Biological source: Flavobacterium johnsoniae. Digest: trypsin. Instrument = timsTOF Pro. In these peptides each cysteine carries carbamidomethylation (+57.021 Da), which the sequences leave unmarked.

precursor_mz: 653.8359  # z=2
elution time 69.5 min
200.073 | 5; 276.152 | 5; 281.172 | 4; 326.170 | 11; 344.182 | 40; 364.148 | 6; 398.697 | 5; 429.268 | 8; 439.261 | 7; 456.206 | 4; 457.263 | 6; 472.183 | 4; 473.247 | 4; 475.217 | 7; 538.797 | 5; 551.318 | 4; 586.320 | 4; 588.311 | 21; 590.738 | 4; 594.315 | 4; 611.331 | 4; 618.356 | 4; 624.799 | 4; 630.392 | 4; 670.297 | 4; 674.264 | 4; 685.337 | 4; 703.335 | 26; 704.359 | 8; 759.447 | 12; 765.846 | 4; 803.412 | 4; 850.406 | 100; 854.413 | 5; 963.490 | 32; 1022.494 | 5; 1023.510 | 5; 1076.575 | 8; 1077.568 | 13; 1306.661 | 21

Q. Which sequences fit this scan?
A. ETLIFDLNEGR (confident, 99%)

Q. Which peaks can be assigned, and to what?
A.
588.311,y5
703.335,y6 +D
850.406,y7 +F
963.490,y8 +I
1076.575,y9 +L
344.182,b3 +ETL
457.263,b4 +I
473.247,y8-H2O^2
326.170,b3-H2O
586.320,b5-H2O
429.268,a4
1306.661,prec

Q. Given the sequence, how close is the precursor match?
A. The error is +0.6 ppm, given a calculated m/z of 653.8355.

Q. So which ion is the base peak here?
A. Assignment for m/z 850.406: y7, i.e. the last 7 residues (FDLNEGR), charge 1+.